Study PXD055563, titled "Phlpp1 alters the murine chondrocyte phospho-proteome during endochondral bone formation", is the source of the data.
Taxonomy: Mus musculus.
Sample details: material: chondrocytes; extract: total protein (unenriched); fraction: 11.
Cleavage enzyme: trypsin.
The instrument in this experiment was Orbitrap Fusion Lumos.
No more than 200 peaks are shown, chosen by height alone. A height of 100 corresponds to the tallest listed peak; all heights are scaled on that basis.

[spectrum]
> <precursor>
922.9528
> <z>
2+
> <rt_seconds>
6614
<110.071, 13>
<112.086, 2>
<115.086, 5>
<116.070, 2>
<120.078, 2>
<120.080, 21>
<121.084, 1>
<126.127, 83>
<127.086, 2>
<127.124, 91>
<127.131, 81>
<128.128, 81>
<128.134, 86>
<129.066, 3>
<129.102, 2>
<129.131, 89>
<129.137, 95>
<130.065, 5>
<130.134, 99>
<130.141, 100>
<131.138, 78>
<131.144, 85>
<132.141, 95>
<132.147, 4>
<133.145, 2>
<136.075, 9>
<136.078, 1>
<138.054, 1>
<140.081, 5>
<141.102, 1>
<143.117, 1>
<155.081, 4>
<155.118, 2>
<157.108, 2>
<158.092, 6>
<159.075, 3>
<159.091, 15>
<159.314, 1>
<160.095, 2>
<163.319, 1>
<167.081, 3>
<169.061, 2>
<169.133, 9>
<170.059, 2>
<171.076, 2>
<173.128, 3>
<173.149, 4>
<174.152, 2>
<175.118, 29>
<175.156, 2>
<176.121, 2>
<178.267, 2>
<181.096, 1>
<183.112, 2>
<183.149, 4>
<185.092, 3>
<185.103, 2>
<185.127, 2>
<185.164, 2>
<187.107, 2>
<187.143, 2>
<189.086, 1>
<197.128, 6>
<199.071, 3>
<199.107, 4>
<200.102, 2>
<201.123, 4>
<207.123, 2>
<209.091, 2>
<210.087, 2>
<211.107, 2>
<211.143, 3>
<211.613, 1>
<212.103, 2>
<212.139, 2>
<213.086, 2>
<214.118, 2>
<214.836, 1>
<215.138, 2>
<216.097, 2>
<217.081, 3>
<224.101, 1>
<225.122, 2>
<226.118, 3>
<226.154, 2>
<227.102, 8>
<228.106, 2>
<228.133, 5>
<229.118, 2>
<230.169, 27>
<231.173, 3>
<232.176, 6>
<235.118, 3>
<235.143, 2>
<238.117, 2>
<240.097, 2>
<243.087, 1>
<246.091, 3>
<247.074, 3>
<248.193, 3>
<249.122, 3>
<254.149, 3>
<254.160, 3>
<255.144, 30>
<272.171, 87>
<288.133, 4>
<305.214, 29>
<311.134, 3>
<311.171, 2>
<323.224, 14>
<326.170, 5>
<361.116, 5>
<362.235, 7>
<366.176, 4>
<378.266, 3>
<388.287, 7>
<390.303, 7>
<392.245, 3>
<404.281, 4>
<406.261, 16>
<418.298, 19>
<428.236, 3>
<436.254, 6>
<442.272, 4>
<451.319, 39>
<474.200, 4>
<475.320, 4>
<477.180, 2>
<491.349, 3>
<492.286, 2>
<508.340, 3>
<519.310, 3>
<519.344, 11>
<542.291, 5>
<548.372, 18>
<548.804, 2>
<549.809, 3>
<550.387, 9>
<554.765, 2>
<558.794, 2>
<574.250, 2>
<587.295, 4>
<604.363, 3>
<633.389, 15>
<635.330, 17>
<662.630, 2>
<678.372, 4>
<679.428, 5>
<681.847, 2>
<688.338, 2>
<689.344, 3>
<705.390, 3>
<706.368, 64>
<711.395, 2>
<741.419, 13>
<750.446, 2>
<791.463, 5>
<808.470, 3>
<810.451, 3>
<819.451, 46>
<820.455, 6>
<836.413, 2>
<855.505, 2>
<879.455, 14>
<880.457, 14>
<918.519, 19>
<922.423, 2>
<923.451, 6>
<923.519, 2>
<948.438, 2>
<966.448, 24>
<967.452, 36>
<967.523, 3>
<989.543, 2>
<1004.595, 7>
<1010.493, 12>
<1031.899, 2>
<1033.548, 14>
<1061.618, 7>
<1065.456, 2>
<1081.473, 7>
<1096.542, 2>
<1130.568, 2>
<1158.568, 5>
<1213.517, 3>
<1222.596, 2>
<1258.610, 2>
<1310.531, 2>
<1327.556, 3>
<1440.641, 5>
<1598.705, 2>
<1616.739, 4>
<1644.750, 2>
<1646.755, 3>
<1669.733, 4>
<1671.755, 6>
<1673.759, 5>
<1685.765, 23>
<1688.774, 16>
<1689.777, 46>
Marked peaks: 112.09 (immonium R-NH3), 120.08 (immonium F), 121.08 (immonium F isotope), 126.13 (reporter), 127.12 (reporter), 127.13 (reporter), 128.13 (reporter), 128.13 (reporter), 129.13 (reporter), 129.14 (reporter), 130.13 (reporter), 130.14 (reporter), 131.14 (reporter), 131.14 (reporter), 132.14 (reporter), 132.15 (reporter), 133.15 (reporter), 157.11 (y(1)-H2O), 158.09 (y(1)-NH3), 159.09 (immonium W), 160.10 (immonium W isotope), 175.12 (y(1)), 176.12 (y(1) isotope), 254.16 (y(2)-H2O), 255.14 (y(2)-NH3), 272.17 (y(2)), 305.21 (intact tag), 361.12 (int(NMD)), 378.27 (a(1)), 406.26 (b(1)), 474.20 (int(LNMD)), 491.35 (a(2)), 519.34 (b(2)), 587.30 (y(4)), 633.39 (b(3)), 688.34 (y(5)), 879.46 (b(5)), 880.46 (b(5) isotope), 948.44 (y(7)-H2O), 966.45 (y(7)), 1010.49 (b(6)), 1081.47 (y(8)), 1258.61 (b(8))
Putative peptide: [TMTpro]-TLNMDMFTWEPR, 0.99
Chemical formula: C76[13C]7H126N18[15N]2O23S2
Matched intensity: 62%
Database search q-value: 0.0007
Taxon: Mus musculus
Observed mass: 1843.891 Da
Order taken from the database: W9-E10